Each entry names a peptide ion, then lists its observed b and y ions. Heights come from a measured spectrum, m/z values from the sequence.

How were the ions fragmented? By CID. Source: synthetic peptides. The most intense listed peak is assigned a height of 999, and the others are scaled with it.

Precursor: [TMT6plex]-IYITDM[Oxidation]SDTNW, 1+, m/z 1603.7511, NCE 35
1) (506.318 130) [b2]
2) (619.402 210) [b3]
3) (720.449 150) [b4]
4) (835.476 999) [b5]
5) (982.512 100) [b6]
6) (985.357 20) [y8]
7) (1069.544 80) [b7]
8) (1098.441 20) [y9]
9) (1184.571 480) [b8]
10) (1261.504 80) [y10]
11) (1285.618 170) [b9]
12) (1399.661 589) [b10]

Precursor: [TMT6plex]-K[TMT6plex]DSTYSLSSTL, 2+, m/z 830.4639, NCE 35
1) (520.298 20) [y5]
2) (527.303 220) [b5²⁺]
3) (570.819 549) [b6²⁺]
4) (587.428 70) [b1]
5) (607.330 10) [y6]
6) (627.361 470) [b7²⁺]
7) (670.877 999) [b8²⁺]
8) (702.455 360) [b2]
9) (714.393 509) [b9²⁺]
10) (764.917 410) [b10²⁺]
11) (770.393 40) [y7]
12) (789.487 50) [b3]
13) (871.441 10) [y8]
14) (890.535 60) [b4]
15) (958.473 20) [y9]
16) (1053.598 130) [b5]
17) (1140.630 90) [b6]
18) (1253.714 90) [b7]
19) (1340.746 50) [b8]
20) (1427.778 20) [b9]

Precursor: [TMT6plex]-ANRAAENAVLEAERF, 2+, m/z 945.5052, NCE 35
1) (301.207 20) [b1]
2) (322.187 100) [y2]
3) (415.250 30) [b2]
4) (432.235 20) [y7²⁺]
5) (451.230 20) [y3]
6) (478.759 40) [b7²⁺]
7) (514.278 120) [b8²⁺]
8) (522.267 280) [y4]
9) (563.812 190) [b9²⁺]
10) (571.351 80) [b3]
11) (620.354 150) [b10²⁺]
12) (642.388 30) [b4]
13) (651.310 40) [y5]
14) (660.333 10) [y12²⁺]
15) (684.875 370) [b11²⁺]
16) (713.426 70) [b5]
17) (720.394 150) [b12²⁺]
18) (738.384 50) [y13²⁺]
19) (764.394 60) [y6]
20) (784.915 180) [b13²⁺]
21) (795.405 40) [y14²⁺]
22) (842.468 529) [b6]
23) (863.462 999) [y7]
24) (934.499 30) [y8]
25) (956.511 50) [b7]
26) (1027.548 80) [b8]
27) (1048.542 340) [y9]
28) (1126.617 160) [b9]
29) (1177.585 40) [y10]
30) (1239.701 140) [b10]
31) (1248.622 90) [y11]
32) (1319.659 210) [y12]
33) (1368.743 440) [b11]
34) (1439.780 50) [b12]
35) (1568.823 210) [b13]

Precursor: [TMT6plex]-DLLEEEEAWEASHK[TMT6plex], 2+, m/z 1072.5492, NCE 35
1) (345.197 330) [b1]
2) (376.276 619) [y1]
3) (458.281 420) [b2]
4) (513.335 450) [y2]
5) (571.365 440) [b3]
6) (600.367 420) [y3]
7) (658.328 10) [y9²⁺]
8) (671.404 649) [y4]
9) (700.408 649) [b4]
10) (722.849 50) [y10²⁺]
11) (787.370 40) [y11²⁺]
12) (800.446 609) [y5]
13) (829.450 649) [b5]
14) (843.912 70) [y12²⁺]
15) (884.915 20) [b13²⁺]
16) (900.454 300) [y13²⁺]
17) (958.493 839) [b6]
18) (986.526 869) [y6]
19) (1057.563 719) [y7]
20) (1087.536 639) [b7]
21) (1158.573 999) [b8]
22) (1186.605 330) [y8]
23) (1315.648 430) [y9]
24) (1344.652 380) [b9]
25) (1444.691 440) [y10]
26) (1473.695 569) [b10]
27) (1544.732 310) [b11]
28) (1573.733 450) [y11]
29) (1631.764 170) [b12]
30) (1686.817 200) [y12]
31) (1768.823 100) [b13]
32) (1799.901 140) [y13]

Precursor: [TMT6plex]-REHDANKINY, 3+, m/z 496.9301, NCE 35
1) (182.081 86) [y1]
2) (269.155 57) [y4²⁺]
3) (296.124 114) [y2]
4) (384.204 57) [b4²⁺]
5) (386.271 29) [b1]
6) (409.208 57) [y3]
7) (419.209 29) [y7²⁺]
8) (476.744 999) [b6²⁺]
9) (540.791 285) [b7²⁺]
10) (597.333 628) [b8²⁺]
11) (654.354 457) [b9²⁺]

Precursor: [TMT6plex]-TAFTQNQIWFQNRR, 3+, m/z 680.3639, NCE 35
1) (287.164 143) [y4²⁺]
2) (331.218 107) [b1]
3) (360.699 71) [y5²⁺]
4) (402.255 214) [b2]
5) (445.263 107) [y3]
6) (453.738 143) [y6²⁺]
7) (510.280 464) [y7²⁺]
8) (549.323 500) [b3]
9) (573.322 107) [y4]
10) (574.310 143) [y8²⁺]
11) (631.331 214) [y9²⁺]
12) (650.371 428) [b4]
13) (695.360 71) [y10²⁺]
14) (720.390 71) [y5]
15) (745.884 143) [y11²⁺]
16) (778.430 571) [b5]
17) (819.418 321) [y12²⁺]
18) (854.937 785) [y13²⁺]
19) (892.473 285) [b6]
20) (906.469 321) [y6]
21) (932.986 999) [b13²⁺]
22) (1019.553 71) [y7]
23) (1020.531 392) [b7]
24) (1133.615 321) [b8]

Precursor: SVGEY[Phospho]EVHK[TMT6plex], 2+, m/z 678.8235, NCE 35
1) (244.129 10) [b3]
2) (371.226 20) [y4²⁺]
3) (373.172 90) [b4]
4) (376.276 659) [y1]
5) (491.189 20) [b8²⁺]
6) (492.741 450) [y5²⁺]
7) (513.335 999) [y2]
8) (557.263 140) [y6²⁺]
9) (585.773 959) [y7²⁺]
10) (612.403 320) [y3]
11) (616.201 80) [b5]
12) (635.308 120) [y8²⁺]
13) (741.446 150) [y4]
14) (745.244 70) [b6]
15) (844.312 100) [b7]
16) (981.371 320) [b8]
17) (984.475 100) [y5]
18) (1170.539 70) [y7]